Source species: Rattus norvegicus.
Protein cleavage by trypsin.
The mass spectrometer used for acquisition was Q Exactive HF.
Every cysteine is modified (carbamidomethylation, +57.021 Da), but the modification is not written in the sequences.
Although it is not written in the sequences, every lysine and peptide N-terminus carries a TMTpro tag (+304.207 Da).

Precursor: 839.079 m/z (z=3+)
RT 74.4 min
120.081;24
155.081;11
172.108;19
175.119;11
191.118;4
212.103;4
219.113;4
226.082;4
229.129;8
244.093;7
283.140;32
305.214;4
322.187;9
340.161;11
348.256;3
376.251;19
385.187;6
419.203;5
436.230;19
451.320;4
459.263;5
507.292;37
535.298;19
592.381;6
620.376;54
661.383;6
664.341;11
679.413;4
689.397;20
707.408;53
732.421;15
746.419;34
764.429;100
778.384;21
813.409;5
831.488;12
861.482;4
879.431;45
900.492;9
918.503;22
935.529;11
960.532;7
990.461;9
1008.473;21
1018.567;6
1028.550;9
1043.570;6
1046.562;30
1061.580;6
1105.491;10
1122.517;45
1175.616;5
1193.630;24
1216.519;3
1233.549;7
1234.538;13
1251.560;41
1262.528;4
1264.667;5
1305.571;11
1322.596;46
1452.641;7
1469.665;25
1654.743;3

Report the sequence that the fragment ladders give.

Precursor record: m/z 839.079 | charge 3+ | neutral mass 2514.215 Da.

Series: y; read from: C-terminus; start: water plus a proton (19.018):
y1 175.119: +156.101 = R
y2 322.187: +147.068 = F
y3 436.230: +114.043 = N
y4 535.298: +99.068 = V
y5 664.341: +129.043 = E
y6 778.384: +114.043 = N
y7 879.431: +101.047 = T
y8 1008.473: +129.042 = E
y9 1122.517: +114.044 = N
y10 1251.560: +129.043 = E
y11 1322.596: +71.036 = A
y12 1469.665: +147.069 = F
y14 1654.743: +185.078 = tentatively A + N, or G + Q, order unknown
Last y -> MH+ (whole peptide): 860.48 = an unread stretch

From the N-terminus, the b series, with one proton (1.007) as its origin:
b1 376.251: +375.244 = A with the terminal +304.21
b2 507.292: +131.041 = M
b3 620.376: +113.084 = L/I
b4 707.408: +87.032 = S
b5 764.429: +57.021 = G
b6 861.482: +97.053 = P
b7 918.503: +57.021 = G
b8 1046.562: +128.059 = Q
b9 1193.630: +147.068 = F
b10 1264.667: +71.037 = A

Peptide match AMLSGPGQFAENETNEVNFR; calc. mass 2514.213 Da. Caveat: nothing in these steps tells L from I.

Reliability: confident
Identified fragments:
120.081,imm. F
155.081,internal GP
175.119,y1+
191.118,internal FA-CO
212.103,internal GPG
219.113,internal FA
226.082,internal EN-H2O
244.093,internal EN
283.140,internal PGQ
305.214,whole tag
322.187,y2+
340.161,internal GPGQ
348.256,a1+
376.251,b1+
419.203,y3-NH3+
436.230,y3+
507.292,b2+
535.298,y4+
592.381,a3+
620.376,b3+
664.341,y5+
679.413,a4+
689.397,b4-H2O+
707.408,b4+
746.419,b5-H2O+
764.429,b5+
778.384,y6+
861.482,b6+
879.431,y7+
900.492,b7-H2O+
918.503,b7+
990.461,y8-H2O+
1008.473,y8+
1018.567,a8+
1028.550,b8-H2O+
1046.562,b8+
1105.491,y9-NH3+
1122.517,y9+
1175.616,b9-H2O+
1193.630,b9+
1233.549,y10-H2O+
1234.538,y10-NH3+
1251.560,y10+
1264.667,b10+
1305.571,y11-NH3+
1322.596,y11+
1452.641,y12-NH3+
1469.665,y12+
1654.743,y14+